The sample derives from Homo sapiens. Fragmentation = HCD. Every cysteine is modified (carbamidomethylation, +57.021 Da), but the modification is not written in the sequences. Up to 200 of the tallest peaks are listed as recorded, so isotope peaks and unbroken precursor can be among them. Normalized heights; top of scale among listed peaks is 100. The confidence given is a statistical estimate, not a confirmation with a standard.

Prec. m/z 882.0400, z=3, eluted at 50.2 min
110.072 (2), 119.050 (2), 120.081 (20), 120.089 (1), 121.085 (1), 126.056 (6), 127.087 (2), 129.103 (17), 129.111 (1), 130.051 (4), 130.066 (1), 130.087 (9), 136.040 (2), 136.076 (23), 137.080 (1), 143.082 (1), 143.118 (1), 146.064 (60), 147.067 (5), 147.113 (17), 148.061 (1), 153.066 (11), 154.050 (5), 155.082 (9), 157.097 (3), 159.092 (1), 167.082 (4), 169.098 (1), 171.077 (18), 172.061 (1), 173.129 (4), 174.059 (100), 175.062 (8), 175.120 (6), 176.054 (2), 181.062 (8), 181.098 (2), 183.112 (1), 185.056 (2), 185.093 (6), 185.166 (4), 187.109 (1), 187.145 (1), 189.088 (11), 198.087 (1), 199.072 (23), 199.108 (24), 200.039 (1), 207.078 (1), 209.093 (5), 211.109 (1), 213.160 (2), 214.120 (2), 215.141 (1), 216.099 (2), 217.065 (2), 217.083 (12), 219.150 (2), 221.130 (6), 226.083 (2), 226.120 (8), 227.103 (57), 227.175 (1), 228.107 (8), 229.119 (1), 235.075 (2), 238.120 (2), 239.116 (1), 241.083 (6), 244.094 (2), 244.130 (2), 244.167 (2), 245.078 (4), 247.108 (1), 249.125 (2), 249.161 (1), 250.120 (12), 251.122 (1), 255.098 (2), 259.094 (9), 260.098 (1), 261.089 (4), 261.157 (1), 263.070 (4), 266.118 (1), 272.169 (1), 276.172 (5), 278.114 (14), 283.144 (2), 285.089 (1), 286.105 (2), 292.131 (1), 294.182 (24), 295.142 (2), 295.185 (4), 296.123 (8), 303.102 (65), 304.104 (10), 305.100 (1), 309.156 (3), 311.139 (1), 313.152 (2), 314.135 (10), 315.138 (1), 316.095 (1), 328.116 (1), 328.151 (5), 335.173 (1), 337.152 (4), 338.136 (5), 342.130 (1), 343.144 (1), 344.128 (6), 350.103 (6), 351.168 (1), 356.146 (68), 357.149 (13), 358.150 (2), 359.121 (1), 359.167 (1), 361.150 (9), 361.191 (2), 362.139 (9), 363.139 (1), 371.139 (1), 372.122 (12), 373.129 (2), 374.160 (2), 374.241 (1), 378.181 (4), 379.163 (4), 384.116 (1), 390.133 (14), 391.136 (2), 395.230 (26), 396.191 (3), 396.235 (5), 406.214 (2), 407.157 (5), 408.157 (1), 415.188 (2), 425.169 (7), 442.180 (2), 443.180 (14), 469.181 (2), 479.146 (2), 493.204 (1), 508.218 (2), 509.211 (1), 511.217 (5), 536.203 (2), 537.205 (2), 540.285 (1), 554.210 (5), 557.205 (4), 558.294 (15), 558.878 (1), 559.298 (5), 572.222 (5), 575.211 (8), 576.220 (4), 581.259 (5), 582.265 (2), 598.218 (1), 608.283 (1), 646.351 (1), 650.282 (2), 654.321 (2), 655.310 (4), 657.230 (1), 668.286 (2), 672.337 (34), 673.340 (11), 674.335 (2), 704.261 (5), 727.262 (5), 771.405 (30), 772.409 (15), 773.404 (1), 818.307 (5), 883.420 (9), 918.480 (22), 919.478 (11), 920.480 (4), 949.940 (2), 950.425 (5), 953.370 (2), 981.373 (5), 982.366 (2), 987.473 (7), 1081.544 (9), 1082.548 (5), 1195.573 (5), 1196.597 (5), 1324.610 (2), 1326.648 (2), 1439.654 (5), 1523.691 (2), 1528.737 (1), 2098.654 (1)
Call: (carb)-MESPEEPGASM(ox)DENYFVNYTFK
Assignment confidence: 90%
Other contenders: (carb)-M(ox)ESPEEPGASMDENYFVNYTFK - 10%
Monoisotopic mass: 2643.0781 Da
Precursor mass error: +7.6 ppm
Cleavages seen: 10 of 21
Protein match: Kelch repeat and BTB domain-containing protein 4 (KBTBD4, Q9NVX7)
Protein positions: 17-38
Observed mass: 2643.098 Da
Order not shown by the fragments: M1-M11, D12-E13
Fragment ions, taking the likeliest candidate: imm. F at 120.081 | imm. F 13C at 121.085 | y1-H2O at 129.103 | y1-NH3 at 130.087 | imm. Y at 136.076 | imm. Y 13C at 137.080 | y1 at 147.113 | GAS-H2O internal at 198.087 | GAS internal at 216.099 | PGA internal at 226.120 | y2-H2O at 276.172 | y2 at 294.182 | y2 13C at 295.185 | ESP-H2O internal at 296.123 | PGAS internal at 313.152 | ESP internal at 314.135 | ESP internal 13C at 315.138 | PEE-H2O internal at 338.136 | SM(ox)D internal at 350.103 | PEE internal at 356.146 | PEE internal 13C at 357.149 | PEE internal 13C2 at 358.150 | DEN internal at 359.121 | NYT-H2O internal at 361.150 | FVN internal at 361.191 | NYT internal at 379.163 | y3 at 395.230 | y3 13C at 396.235 | ENY internal at 407.157 | ENY internal 13C at 408.157 | ESPE internal at 443.180 | SM(ox)DE internal at 479.146 | y4-H2O at 540.285 | y4 at 558.294 | y4 13C at 559.298 | PGASM(ox)D internal at 575.211 | PEEPGA internal at 581.259 | PEEPGA internal 13C at 582.265 | y5-H2O at 654.321 | y5-NH3 at 655.310 | y5 at 672.337 | y5 13C at 673.340 | y6 at 771.405 | y6 13C at 772.409 | y7 at 918.480 | y7 13C at 919.478 | y7 13C2 at 920.480 | b9-H2O at 953.370 | y8 at 1081.544 | y8 13C at 1082.548 | y9 at 1195.573 | y11 at 1439.654